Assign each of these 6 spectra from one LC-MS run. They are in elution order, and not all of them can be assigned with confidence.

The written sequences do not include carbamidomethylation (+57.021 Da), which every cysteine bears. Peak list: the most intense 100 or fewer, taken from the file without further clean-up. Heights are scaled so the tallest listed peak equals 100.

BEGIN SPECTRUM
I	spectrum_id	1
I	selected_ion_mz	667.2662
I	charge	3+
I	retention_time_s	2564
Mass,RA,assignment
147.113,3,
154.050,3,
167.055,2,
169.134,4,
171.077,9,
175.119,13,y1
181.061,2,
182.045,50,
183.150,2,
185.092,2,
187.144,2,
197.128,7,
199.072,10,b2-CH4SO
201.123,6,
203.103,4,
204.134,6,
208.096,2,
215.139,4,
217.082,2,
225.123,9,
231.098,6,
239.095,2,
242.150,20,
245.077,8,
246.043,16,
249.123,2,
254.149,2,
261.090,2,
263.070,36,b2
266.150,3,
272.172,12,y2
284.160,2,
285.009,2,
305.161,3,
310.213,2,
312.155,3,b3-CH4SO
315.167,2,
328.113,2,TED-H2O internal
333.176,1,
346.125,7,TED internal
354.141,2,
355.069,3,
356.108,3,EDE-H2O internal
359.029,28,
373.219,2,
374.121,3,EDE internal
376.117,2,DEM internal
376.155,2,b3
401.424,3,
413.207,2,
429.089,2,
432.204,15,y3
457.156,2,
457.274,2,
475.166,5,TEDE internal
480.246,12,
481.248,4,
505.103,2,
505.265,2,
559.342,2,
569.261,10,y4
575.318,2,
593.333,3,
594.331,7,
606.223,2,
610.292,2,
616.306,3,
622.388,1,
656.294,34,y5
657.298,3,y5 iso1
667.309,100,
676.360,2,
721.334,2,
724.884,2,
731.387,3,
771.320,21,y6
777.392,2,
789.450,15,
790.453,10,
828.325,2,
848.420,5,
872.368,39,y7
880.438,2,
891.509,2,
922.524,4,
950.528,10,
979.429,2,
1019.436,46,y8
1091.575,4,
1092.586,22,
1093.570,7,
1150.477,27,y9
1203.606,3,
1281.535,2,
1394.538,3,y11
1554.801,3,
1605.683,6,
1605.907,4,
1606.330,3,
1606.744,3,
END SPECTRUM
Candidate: DM(ox)ITEDEMFTDSHCPR
Conf.: very high, 99%

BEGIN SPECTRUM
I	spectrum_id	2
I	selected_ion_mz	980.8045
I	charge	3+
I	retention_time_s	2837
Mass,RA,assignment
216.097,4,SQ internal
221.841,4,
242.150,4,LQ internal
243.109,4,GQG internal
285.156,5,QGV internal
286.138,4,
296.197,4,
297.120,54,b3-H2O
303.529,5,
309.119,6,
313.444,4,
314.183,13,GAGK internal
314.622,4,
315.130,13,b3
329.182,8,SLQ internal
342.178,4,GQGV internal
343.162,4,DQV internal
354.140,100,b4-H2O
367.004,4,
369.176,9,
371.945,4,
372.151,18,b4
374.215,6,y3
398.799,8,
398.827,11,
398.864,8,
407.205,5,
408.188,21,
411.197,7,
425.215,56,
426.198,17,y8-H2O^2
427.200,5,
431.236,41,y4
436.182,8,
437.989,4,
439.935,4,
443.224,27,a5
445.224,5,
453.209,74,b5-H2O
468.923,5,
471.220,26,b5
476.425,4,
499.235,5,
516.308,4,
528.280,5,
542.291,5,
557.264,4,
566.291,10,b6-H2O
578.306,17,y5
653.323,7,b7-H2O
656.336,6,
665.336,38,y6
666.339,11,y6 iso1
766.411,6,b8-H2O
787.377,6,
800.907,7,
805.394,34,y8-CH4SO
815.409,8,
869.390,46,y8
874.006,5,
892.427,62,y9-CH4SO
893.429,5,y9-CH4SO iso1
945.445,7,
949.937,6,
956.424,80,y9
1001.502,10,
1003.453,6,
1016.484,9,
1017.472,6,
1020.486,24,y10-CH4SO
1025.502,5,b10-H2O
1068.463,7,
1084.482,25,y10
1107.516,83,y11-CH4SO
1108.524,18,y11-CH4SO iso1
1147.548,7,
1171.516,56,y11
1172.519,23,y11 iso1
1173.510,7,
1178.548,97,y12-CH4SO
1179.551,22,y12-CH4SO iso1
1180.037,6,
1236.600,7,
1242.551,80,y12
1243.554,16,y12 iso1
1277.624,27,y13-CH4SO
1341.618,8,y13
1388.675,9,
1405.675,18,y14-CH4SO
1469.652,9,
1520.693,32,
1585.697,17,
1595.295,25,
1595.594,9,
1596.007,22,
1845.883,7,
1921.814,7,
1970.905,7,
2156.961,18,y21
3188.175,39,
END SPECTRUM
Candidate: EGQGVISLQMGAGKDQVASQSGM(ox)SFGAQR
Conf.: very high, 99%

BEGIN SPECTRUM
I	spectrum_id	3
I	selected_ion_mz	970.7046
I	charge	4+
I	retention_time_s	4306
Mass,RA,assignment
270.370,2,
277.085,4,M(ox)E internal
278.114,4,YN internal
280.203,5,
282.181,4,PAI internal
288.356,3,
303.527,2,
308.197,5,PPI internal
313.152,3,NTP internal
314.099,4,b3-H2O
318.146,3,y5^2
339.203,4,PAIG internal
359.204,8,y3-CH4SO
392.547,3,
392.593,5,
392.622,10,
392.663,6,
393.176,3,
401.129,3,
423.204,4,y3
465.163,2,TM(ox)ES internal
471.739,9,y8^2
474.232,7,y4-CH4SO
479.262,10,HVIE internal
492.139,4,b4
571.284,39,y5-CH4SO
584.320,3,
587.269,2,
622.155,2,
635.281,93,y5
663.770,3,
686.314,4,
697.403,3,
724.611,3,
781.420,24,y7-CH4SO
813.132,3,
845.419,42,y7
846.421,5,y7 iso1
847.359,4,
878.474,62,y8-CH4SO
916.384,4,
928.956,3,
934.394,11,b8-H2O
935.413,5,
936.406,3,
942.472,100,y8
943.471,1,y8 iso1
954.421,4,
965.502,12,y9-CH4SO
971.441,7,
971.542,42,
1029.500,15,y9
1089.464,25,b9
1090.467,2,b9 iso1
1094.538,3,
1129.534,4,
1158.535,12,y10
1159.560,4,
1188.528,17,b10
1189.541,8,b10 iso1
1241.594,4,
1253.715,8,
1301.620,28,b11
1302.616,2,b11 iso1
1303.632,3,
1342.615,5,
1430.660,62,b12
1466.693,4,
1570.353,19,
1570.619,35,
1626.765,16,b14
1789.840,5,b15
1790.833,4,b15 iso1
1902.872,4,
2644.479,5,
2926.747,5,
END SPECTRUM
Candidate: DTDCITFVHVIEPVYNTPAIGMTM(ox)ESPPIPDM(ox)TR
Conf.: low, 55%
Runners-up: DTDCITFVHVIEPVYNTPAIGM(ox)TMESPPIPDM(ox)TR (very low, 30%)
The peaks do not settle the modification site.

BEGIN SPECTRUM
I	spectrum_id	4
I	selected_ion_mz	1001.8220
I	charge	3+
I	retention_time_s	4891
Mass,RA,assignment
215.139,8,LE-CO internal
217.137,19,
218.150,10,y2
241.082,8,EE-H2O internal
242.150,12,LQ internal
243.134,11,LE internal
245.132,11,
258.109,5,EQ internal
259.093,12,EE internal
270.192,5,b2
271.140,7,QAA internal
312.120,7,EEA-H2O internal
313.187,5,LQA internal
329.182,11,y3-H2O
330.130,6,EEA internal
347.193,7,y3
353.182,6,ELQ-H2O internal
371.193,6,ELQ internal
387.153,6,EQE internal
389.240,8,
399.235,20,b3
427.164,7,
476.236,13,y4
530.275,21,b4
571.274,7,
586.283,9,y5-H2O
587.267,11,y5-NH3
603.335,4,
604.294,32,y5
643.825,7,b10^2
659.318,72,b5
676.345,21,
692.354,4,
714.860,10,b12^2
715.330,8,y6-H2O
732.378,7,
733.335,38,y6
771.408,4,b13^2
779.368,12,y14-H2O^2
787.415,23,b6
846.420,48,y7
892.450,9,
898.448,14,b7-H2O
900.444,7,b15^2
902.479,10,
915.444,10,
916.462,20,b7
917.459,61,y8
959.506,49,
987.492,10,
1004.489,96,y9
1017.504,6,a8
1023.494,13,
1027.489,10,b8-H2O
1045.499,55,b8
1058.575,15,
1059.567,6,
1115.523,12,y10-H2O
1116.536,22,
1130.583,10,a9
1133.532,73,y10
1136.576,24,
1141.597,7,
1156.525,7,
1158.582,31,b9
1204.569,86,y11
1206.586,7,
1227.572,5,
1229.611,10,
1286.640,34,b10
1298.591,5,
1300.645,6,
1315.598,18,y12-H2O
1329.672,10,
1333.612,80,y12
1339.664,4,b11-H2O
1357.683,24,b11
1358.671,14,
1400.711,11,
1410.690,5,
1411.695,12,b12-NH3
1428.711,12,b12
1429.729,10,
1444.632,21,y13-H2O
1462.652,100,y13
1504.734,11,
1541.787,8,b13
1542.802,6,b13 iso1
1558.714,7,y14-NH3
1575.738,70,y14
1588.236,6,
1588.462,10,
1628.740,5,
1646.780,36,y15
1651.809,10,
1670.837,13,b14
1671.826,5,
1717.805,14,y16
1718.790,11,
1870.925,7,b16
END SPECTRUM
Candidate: RLEMEKEELQAALEEAESALEQEEAK
Conf.: very high, 99%

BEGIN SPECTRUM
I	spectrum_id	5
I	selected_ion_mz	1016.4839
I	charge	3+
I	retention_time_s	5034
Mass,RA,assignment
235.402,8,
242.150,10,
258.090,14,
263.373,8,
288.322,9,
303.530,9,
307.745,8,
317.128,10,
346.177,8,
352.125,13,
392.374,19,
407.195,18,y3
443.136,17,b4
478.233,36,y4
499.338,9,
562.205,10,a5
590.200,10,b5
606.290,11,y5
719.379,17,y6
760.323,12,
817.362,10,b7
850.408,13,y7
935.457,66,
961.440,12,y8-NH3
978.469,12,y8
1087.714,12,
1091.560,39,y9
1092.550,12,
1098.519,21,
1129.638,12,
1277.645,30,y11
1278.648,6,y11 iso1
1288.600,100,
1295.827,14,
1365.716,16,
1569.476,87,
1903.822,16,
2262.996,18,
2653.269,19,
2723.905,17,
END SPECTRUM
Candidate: (pyro)-QNCGFKVYNLGTGQGYSVLQMIQAMEK
Conf.: high, 90%

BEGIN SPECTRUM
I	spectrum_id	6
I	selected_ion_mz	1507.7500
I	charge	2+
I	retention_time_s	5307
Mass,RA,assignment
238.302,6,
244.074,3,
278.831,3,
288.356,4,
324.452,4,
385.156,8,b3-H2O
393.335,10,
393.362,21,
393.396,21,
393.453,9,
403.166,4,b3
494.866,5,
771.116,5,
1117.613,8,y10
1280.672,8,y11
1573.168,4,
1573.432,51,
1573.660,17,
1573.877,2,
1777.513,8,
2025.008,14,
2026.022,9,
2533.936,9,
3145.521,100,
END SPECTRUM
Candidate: EICLASDSLPFTDTLAYLNLTTLEGEK
Conf.: low, 60%

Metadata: The sample was obtained from Schistosoma mansoni. Conditions of this sample: material: esophageal fragment; time: adult, 45 days after mouse infection. Protease: trypsin.